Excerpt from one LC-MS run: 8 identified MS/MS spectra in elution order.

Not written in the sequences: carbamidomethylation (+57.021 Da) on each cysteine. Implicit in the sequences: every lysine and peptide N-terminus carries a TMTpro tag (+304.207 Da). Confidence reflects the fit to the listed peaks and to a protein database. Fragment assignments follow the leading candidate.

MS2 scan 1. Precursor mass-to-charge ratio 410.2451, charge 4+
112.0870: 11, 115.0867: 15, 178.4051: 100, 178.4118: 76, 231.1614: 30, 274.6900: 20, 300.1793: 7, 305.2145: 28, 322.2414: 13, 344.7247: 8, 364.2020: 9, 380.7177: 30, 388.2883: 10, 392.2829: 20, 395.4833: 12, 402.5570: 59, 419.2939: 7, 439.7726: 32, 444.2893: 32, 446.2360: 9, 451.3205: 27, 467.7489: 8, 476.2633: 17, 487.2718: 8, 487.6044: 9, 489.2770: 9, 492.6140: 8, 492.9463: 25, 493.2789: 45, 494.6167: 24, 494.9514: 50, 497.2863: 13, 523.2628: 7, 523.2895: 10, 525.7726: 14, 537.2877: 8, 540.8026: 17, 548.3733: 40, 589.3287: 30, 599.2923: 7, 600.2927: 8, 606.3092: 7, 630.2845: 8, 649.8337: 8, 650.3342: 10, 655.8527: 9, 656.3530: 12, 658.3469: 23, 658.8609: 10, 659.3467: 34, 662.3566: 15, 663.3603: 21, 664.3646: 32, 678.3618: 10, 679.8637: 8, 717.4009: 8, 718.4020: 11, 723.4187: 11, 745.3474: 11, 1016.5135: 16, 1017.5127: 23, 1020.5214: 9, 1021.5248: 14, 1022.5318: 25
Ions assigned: y2 (548.3733), y5++ (439.7726), b1++ (231.1614), y8++ (589.3287), b4++ (380.7177), intact tag (305.2145), y1 (451.3205), y2++ (274.6900), y7++ (540.8026), y6++ (497.2863), immonium R-NH3 (112.0870), b7+++ (364.2020), b6++ (467.7489), int PSDSSR (630.2845), b7-NH3++ (537.2877)
Match: RPSDSSRPK - 99%

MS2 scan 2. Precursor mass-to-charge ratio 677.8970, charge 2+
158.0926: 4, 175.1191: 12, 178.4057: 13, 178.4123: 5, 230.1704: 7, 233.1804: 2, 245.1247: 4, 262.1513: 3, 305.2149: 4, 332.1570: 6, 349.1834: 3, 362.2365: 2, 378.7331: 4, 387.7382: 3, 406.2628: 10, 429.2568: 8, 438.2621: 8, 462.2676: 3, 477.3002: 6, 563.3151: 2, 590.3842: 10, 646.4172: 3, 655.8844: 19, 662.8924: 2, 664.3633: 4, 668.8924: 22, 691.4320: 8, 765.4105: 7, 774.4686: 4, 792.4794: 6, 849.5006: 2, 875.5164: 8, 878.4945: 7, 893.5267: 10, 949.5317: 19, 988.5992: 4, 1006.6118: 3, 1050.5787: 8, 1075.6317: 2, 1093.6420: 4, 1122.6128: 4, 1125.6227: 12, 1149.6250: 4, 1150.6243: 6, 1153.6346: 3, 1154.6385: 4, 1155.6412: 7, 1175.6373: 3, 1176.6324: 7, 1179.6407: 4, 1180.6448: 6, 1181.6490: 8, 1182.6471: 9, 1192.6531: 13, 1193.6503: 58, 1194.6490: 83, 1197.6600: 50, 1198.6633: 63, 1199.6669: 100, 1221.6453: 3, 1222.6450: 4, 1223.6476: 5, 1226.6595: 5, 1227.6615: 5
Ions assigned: precursor-H2O++ (668.8924), y9 (949.5317), y1 (175.1191), b3 (590.3842), b1 (406.2628), b6 (893.5267), b6-H2O (875.5164), b4 (691.4320), y7 (765.4105), y8 (878.4945), b2 (477.3002), y3-NH3 (332.1570), b5 (792.4794), intact tag (305.2149), y2-NH3 (245.1247), y1-NH3 (158.0926), b7-H2O (988.5992), y6 (664.3633), b8 (1093.6420), b5-H2O (774.4686), b7 (1006.6118), y3 (349.1834), y4 (462.2676), y2 (262.1513), y5 (563.3151), b8-H2O (1075.6317)
Match: TALTTTISSR - 99%

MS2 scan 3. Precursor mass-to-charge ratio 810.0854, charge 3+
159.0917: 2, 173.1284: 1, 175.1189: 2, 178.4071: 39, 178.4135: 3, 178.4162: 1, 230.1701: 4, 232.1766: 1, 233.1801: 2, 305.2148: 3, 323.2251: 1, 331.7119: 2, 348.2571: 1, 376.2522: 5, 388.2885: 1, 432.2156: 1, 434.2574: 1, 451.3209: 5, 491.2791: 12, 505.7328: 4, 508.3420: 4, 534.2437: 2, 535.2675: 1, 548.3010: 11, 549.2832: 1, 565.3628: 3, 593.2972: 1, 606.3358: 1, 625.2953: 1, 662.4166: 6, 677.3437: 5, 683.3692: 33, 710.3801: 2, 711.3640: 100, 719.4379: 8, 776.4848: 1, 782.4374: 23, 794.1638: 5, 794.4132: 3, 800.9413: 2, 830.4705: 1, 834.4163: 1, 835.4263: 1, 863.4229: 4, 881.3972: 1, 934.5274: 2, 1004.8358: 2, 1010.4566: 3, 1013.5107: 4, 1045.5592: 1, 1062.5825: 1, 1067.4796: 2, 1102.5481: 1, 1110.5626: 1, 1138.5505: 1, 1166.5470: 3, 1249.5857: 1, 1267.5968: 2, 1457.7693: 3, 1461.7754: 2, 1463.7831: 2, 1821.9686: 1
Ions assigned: y5 (719.4379), y4 (662.4166), b3 (677.3437), y1 (451.3209), b4 (863.4229), y2 (508.3420), intact tag (305.2148), b7 (1166.5470), y3 (565.3628), b5 (1010.4566), y7 (934.5274), y4++ (331.7119), b6 (1067.4796), immonium W (159.0917), b8 (1267.5968), a7 (1138.5505), y6-NH3 (830.4705), b2 (549.2832), b8-H2O (1249.5857), b7-CH4SO (1102.5481), y8-NH3 (1045.5592), b1 (434.2574), a4 (835.4263), y8 (1062.5825)
Match: EDQWM(+15.99)GVTVQSQGPGGK - 99%

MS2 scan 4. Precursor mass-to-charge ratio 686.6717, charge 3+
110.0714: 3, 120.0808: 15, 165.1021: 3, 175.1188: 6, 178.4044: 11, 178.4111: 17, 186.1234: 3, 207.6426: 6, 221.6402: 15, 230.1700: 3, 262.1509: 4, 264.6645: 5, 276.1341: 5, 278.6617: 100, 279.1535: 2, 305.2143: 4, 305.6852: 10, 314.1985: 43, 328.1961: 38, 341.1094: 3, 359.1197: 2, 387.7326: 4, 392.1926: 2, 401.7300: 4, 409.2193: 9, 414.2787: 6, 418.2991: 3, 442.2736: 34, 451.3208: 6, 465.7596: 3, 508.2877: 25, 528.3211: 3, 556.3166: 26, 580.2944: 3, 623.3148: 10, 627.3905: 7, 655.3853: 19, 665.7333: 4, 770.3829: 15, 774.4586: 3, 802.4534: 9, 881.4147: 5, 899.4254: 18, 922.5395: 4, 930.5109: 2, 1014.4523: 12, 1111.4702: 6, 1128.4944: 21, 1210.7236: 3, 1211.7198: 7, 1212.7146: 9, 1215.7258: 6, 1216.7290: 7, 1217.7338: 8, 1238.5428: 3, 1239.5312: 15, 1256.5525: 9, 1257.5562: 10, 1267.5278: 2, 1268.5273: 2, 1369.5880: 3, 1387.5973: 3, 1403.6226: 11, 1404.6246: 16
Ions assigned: b2++ (278.6617), b3++ (328.1961), b1 (442.2736), b2 (556.3166), y4 (508.2877), y9 (1128.4944), b3 (655.3853), y7 (899.4254), y11 M+1 (1404.6246), b1++ (221.6402), y10-NH3 (1239.5312), immonium F (120.0808), y6 (770.3829), y8 (1014.4523), y11 (1403.6226), y5 (623.3148), y10 M+1 (1257.5562), b4 (802.4534), y10 (1256.5525), y3 (409.2193), a3 (627.3905), y9-NH3 (1111.4702), y1 (175.1188), a1 (414.2787), int FQ (276.1341), y7-H2O (881.4147), intact tag (305.2143), b4++ (401.7300), y2 (262.1509), a2 (528.3211), b5++ (465.7596), y10-H2O (1238.5428), immonium H (110.0714), a4 (774.4586), b7++ (580.2944), int NDE-H2O (341.1094), y3-NH3 (392.1926), int NDE (359.1197), b5 (930.5109)
Match: HNVFQNDEFDVFSR - 99%

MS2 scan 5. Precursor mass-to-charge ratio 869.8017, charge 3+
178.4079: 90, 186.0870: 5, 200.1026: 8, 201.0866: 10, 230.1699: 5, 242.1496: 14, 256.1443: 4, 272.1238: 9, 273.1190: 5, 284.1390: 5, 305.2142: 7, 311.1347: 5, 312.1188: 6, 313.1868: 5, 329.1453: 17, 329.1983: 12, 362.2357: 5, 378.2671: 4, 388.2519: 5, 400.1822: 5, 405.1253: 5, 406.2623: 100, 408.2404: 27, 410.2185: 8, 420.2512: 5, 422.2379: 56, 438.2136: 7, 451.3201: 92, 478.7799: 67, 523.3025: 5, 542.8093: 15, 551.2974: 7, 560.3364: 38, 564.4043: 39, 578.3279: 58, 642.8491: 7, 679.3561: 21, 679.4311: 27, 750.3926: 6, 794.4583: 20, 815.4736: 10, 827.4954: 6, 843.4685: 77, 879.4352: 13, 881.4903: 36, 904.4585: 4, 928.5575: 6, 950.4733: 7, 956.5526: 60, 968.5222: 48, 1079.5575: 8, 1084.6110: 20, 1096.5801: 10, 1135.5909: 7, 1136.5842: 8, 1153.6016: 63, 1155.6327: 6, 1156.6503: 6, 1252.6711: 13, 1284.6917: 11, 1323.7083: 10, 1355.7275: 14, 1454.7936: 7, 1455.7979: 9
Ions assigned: b1 (406.2623), y1 (451.3201), b5 (843.4685), y8 (1153.6016), b6 (956.5526), y6 (968.5222), y2 (564.4043), b3 (560.3364), y5 (881.4903), y3 (679.4311), int PGPWLQ (679.3561), b7 (1084.6110), y4 (794.4583), int QAE (329.1453), int LQ (242.1496), b10 (1355.7275), y9 (1252.6711), b9 (1284.6917), y10 (1323.7083), a5 (815.4736), int AE (201.0866), y7 (1096.5801), b11 M+1 (1455.7979), int AEA (272.1238), int QA (200.1026), y7-NH3 (1079.5575), y8-NH3 (1136.5842), int PGPW (438.2136), y8-H2O (1135.5909), int PGPWL (551.2974), b11 (1454.7936), intact tag (305.2142), a6 (928.5575), int SSDD (405.1253), int PW (284.1390), int GQ (186.0870), int GQS (273.1190), int QAE-H2O (311.1347), int QAEA (400.1822), int LQA (313.1868), int PW-CO (256.1443), a1 (378.2671)
Match: TPGPWLQAEAVGQSSDDIK - 99%

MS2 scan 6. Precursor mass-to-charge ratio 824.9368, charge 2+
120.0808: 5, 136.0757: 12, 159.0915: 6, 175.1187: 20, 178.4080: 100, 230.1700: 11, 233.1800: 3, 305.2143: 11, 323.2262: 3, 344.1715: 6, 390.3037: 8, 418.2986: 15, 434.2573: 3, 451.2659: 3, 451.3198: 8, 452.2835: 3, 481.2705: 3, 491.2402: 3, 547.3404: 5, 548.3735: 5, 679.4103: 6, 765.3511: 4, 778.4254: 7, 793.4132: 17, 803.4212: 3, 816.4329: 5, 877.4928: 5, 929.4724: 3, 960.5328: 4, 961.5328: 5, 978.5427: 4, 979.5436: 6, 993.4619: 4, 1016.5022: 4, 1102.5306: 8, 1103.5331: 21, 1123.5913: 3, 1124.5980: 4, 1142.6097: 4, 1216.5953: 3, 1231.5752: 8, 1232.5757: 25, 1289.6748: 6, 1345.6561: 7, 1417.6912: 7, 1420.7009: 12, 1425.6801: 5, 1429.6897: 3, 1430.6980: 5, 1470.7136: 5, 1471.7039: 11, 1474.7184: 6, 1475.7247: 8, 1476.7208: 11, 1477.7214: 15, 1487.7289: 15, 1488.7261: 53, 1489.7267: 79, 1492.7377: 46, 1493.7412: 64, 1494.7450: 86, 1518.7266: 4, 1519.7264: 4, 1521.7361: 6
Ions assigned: y1 (175.1187), b1 (418.2986), immonium Y (136.0757), intact tag (305.2143), a1 (390.3037), y10 (1231.5752), y9 (1102.5306), b5 (778.4254), y2-NH3 (344.1715), immonium W (159.0915), immonium F (120.0808), b6 (877.4928), b2 (547.3404), b7 (978.5427), b8-H2O M+1 (1124.5980), b7-H2O (960.5328), y3-NH3 (491.2402), b8-H2O (1123.5913)
Match: IESSGVTYFWR - 90%

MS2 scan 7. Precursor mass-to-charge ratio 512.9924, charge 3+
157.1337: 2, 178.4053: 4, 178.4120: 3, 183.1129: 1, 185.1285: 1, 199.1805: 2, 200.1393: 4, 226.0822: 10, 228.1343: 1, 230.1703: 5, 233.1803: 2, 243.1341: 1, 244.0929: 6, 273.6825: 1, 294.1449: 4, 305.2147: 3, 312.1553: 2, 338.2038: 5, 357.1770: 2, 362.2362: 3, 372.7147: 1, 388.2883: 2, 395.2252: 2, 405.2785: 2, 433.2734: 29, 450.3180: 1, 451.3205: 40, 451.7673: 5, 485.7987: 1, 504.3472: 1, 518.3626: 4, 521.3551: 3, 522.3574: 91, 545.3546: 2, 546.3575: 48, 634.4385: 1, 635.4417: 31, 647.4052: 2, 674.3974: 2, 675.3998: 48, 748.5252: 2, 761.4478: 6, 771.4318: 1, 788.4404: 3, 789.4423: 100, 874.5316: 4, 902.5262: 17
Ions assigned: b5 (789.4423), y2 (522.3574), b3 (546.3575), b4 (675.3998), y1 (451.3205), y3 (635.4417), b2 (433.2734), b6 (902.5262), int EN-H2O (226.0822), a5 (761.4478), int EN (244.0929), a6 (874.5316), a3 (518.3626), int NL-CO (200.1393), intact tag (305.2147), b1 (362.2362), a4 (647.4052), int AI-CO (157.1337), a2 (405.2785), int IEN (357.1770), y4 (748.5252), int AI (185.1285), b5-H2O (771.4318), y2-H2O (504.3472), int IE (243.1341), int NL (228.1343)
Match: GAIENLLAK - 99%

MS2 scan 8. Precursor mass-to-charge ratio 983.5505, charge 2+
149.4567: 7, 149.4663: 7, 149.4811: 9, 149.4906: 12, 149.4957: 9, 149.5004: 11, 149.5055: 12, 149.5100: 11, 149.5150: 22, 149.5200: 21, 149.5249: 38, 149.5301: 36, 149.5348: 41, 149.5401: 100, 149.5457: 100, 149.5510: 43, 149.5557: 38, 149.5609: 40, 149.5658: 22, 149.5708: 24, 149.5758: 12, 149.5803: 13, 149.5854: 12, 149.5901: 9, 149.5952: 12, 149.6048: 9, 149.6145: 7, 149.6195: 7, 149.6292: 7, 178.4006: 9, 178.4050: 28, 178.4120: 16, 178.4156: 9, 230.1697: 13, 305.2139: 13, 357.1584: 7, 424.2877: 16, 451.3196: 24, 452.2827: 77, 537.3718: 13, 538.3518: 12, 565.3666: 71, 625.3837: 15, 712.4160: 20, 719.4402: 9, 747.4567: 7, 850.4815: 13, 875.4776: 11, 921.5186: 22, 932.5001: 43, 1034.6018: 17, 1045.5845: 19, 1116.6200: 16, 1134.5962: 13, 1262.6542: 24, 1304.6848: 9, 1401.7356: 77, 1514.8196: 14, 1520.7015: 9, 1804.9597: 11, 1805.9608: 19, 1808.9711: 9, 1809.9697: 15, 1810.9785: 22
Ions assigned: y11 (1401.7356), b1 (452.2827), b2 (565.3666), y6 (932.5001), y1 (451.3196), b6 (921.5186), y4 (712.4160), y7 (1045.5845), b7 (1034.6018), a1 (424.2877), y8 (1116.6200), y3 (625.3837), y12 (1514.8196), intact tag (305.2139), b5 (850.4815), a2 (537.3718), y2 (538.3518), y5 (875.4776), y10 (1304.6848), b4 (719.4402), int PGMA (357.1584)
Match: FLPGMAIGYSSSK - 99%

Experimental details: Taxon: Homo sapiens. Conditions of this sample: strain: HCT116; material: cell lysate; extract: soluble fraction after 48-58 °C heat gradient; multiplexed treatments: water control, O-acetyl-ADP-ribose, ADP-ribose, nicotinamide, NAD, AMP (1 mM each). The enzyme used for digestion was trypsin. Instrument: Orbitrap Fusion Lumos (fragmentation by HCD).